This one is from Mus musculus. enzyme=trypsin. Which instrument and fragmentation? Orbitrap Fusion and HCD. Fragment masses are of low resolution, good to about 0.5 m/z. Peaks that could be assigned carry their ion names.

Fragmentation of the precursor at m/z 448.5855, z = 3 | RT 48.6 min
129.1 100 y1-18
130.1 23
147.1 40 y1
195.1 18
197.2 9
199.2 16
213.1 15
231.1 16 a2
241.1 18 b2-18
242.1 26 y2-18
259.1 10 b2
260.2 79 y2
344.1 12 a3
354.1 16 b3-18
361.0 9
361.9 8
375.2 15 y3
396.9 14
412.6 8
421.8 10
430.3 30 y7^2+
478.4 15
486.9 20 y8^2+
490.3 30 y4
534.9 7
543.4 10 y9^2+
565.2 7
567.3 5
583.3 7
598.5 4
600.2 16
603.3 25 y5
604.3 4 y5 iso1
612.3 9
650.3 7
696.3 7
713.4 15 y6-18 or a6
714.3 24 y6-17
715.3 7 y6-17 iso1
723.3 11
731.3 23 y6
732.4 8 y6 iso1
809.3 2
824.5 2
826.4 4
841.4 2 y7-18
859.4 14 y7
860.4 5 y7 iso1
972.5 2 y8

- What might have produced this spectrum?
  EELLKQLDDLK (confidence 0.99)